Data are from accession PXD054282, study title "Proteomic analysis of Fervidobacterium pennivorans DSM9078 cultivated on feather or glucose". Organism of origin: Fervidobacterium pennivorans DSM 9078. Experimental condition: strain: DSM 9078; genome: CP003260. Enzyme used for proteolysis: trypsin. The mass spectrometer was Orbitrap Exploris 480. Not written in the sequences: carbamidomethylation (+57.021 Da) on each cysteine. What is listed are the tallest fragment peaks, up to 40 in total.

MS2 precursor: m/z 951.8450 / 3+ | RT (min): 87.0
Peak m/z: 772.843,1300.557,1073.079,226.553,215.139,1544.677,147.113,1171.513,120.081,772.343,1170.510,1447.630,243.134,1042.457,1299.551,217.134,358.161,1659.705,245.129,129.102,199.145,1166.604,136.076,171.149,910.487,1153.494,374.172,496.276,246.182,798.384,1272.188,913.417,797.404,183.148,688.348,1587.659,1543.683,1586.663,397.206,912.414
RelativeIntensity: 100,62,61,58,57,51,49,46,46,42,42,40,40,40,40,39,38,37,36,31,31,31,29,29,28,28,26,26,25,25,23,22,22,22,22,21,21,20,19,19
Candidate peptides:
1) VVNPLGEPLDGLGPIQYSQTRPVEFK - weak, 60%
Neutral mass: 2852.513 Da
Matched peaks:
ion	m/z
Imm-F	120.081
y1-H2O	129.102
Imm-Y	136.076
y1	147.113
a2	171.149
b2	199.145
internal PLGE	397.206
internal PLDGL	496.276
y16 2+	910.487
y19 2+	1073.079
b22 2+	1166.604